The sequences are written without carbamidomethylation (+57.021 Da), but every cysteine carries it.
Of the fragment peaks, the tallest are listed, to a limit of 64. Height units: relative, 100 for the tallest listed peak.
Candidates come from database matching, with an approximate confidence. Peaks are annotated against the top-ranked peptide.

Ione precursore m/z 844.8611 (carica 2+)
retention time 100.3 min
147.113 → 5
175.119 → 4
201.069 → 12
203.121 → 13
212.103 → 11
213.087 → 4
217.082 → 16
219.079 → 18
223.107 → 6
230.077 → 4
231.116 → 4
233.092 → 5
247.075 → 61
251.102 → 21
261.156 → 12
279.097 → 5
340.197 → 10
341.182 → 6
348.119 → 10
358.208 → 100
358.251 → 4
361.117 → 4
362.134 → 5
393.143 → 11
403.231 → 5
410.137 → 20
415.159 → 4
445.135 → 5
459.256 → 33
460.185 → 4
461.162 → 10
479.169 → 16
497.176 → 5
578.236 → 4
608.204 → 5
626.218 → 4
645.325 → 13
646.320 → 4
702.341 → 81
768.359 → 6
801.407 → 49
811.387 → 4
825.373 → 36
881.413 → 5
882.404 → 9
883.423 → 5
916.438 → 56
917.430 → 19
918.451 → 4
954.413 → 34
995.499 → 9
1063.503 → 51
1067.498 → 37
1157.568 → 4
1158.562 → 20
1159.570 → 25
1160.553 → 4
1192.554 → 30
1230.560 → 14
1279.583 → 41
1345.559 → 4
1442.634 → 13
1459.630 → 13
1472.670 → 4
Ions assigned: 147.113 -> y(1); 212.103 -> PN internal; 217.082 -> SE internal; 219.079 -> a(2); 223.107 -> YS-CO internal; 233.092 -> YS-H2O internal; 247.075 -> b(2); 251.102 -> YS internal; 261.156 -> y(2); 279.097 -> DY internal; 340.197 -> y(3)-H2O; 341.182 -> y(3)-NH3; 358.208 -> y(3); 410.137 -> b(3); 459.256 -> y(4); 497.176 -> b(4); 608.204 -> b(5)-H2O; 626.218 -> b(5); 645.325 -> y(6); 702.341 -> y(7); 801.407 -> y(8); 916.438 -> y(9); 1063.503 -> y(10); 1192.554 -> y(11); 1279.583 -> y(12); 1442.634 -> y(13)
Call: MDYSEFDVGGETPNK [0.99]
Elemental formula: C72H105N17O28S
Monoisotopic mass: 1687.7036 Da
Mass error: +2.4 ppm
Explained intensity: 64%
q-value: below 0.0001
Precursor neutral mass: 1687.708 Da
Stretches of unproven order: M1-D2, G10-E11
Further peaks fit a co-eluting peptide: VMNDYLEGSYDEVR (2+), giving 175.119 -> y(1); 231.116 -> b(2); 403.231 -> y(3); 460.185 -> b(4); 825.373 -> y(7); 954.413 -> y(8); 1067.498 -> y(9); 1230.560 -> y(10); 1459.630 -> y(12)

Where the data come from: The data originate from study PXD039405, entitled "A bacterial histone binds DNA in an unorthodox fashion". The sample: organism: Bdellovibrio bacteriovorus; material: cells; extract: whole cell extract; method: Q Exactive, HCD, 120 min gradient. Digestion of the proteins employed trypsin. Which fragmentation method? HCD.